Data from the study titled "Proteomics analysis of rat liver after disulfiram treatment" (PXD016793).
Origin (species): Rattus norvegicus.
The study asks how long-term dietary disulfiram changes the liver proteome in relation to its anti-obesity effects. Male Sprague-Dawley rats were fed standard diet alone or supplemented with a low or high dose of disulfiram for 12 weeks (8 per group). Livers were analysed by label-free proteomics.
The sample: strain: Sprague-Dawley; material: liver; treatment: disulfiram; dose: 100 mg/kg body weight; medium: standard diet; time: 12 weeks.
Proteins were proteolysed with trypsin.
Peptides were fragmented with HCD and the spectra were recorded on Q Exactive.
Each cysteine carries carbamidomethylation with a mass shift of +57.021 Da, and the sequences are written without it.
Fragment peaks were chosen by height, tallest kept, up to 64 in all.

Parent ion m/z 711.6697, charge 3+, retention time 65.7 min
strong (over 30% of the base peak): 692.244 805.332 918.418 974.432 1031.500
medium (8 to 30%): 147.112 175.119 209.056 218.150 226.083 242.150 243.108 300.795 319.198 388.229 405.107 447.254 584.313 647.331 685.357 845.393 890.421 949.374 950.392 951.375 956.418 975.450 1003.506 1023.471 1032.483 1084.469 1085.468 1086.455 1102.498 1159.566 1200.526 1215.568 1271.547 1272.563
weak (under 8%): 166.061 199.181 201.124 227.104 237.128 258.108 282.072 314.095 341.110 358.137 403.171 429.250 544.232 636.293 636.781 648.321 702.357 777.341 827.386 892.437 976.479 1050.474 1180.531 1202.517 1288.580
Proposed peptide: MRDCELLLQECTHQTAK [99%]
Mods: only the fixed ones
Explained intensity: 65%
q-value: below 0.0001
Protein: SEC14-like 2 (S. cerevisiae) (Sec14l2, Q5EBD0)
Precursor neutral mass: 2131.987 Da
Marked peaks:
y1 147.112
y2-NH3 201.124
y2 218.150
int(LQ) 242.150
int(QE) 258.108
y3 319.198
b3 403.171
int(DCE) 405.107
y4-H2O 429.250
y4 447.254
y5 584.313
b10-NH3 2+ 636.293
y6 685.357
b5 692.244
a6 777.341
b6 805.332
y7-H2O 827.386
y7 845.393
a7 890.421
b7 918.418
y8-H2O 956.418
y8 974.432
a8 1003.506
b8 1031.500
y9-H2O 1084.469
y9-NH3 1085.468
y9 1102.498
b9 1159.566
y10 1215.568
b10 1288.580
Likely also present: NQDECVIALHDCNGDVNR, charge 3, m/z 710.31; its peaks: y1 175.119, b2 243.108, b3 358.137, y3 388.229, y8 949.374, b10 1180.531